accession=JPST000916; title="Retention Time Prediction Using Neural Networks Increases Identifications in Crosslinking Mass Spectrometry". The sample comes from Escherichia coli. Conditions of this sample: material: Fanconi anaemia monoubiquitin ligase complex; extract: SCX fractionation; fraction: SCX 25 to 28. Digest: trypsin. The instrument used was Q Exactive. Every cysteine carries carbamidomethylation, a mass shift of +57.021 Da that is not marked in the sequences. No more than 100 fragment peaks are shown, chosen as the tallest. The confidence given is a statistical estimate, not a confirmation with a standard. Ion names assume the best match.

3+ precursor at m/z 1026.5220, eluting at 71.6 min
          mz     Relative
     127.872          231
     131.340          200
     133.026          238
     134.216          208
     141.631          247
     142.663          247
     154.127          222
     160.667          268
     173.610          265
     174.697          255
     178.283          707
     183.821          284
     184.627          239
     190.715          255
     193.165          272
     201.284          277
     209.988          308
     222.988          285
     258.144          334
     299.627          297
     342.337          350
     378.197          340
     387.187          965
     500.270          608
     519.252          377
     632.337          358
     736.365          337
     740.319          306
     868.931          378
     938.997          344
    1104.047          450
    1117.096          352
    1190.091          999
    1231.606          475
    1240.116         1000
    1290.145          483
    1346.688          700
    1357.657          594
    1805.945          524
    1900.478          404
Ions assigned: 519.252 (y(5)); 632.337 (y(6)); 1357.657 (y(12)); 868.931 (y(15)++); 1240.116 (y(22)++); 258.144 (b(3)); 387.187 (b(4)); 500.270 (b(5)); 1231.606 (y(22)-NH3++)
Top hit: SGIEIVTTALNLEEHIHDCTLVITGEGR
How sure: good
Modifications: only the fixed ones
Precursor mass error: -1.9 ppm
Intensity explained: 32%
Bonds covered: 8 of 27
From protein: Glycerate 2-kinase (garK, P23524)
Residues: 267-294
Stretches of unproven order: S1-I3, T7-E13, E14-I16, H17-V22, T24-R28